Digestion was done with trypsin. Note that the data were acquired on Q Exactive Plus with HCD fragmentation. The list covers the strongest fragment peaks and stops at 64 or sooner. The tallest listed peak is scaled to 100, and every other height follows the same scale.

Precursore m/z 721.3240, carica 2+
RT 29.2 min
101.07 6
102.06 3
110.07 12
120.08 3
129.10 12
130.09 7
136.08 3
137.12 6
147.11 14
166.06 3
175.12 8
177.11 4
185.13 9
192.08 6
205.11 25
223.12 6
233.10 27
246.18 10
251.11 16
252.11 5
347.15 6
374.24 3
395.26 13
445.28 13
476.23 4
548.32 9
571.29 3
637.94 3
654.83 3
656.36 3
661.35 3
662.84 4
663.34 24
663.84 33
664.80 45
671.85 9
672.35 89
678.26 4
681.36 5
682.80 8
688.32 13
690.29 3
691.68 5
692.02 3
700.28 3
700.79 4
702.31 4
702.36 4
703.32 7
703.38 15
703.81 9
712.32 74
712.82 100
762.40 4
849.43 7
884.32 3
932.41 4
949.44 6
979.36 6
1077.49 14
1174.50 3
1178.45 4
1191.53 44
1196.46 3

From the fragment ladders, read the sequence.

For precursor m/z 721.3240 and charge 2+: neutral mass 1440.633 Da.

Here is the y series, read from the C-terminus and starting from water plus a proton (19.018):
y1 147.11: +128.09 = K
y2 246.18: +99.07 = V
y3 374.24: +128.06 = Q
y4 445.28: +71.04 = A
y6 661.35: +216.07 = a gap, perhaps D + T, or E + S
y7 762.40: +101.05 = T
y8 849.43: +87.03 = S
y9 1077.49: +228.06 = C(+125.05)
y10 1191.53: +114.04 = N
From: last y ion; to: whole peptide (MH+); difference: 250.11 = a gap, perhaps S + Y

The b series goes from the N-terminus, and its starting value is a proton (1.007):
b2 251.11: +250.10 = a gap, perhaps S + Y
b? 1196.46: +945.35 = an open gap
Remainder from the last b ion to MH+ minus water: 227.17 = a gap, perhaps K + V

Reading, N- to C-terminus: <250.10>NC(nem)ST<216.07>AQVK (unresolved stretches are given as masses).

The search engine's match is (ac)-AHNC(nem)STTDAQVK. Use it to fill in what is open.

Gap 250.10 -> (ac)-AH (250.107)
Gap 216.07 -> TD (216.075)
The peptide's calculated mass is 1440.630 Da.

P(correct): 85%
Assignments: 147.11 y1 | 246.18 y2 | 374.24 y3 | 445.28 y4 | 661.35 y6 | 762.40 y7 | 849.43 y8 | 1077.49 y9 | 1191.53 y10 | 664.80 y11^2 | 251.11 b2 | 1196.46 b10 | 129.10 y1-H2O | 130.09 y1-NH3 | 1174.50 y10-NH3 | 233.10 b2-H2O | 347.15 b3-H2O | 979.36 b8-H2O | 1178.45 b10-H2O | 223.12 a2 | 712.32 p-H2O^2 | 101.07 Imm-Q | 110.07 Imm-H | 712.82 p-H2O^2 13C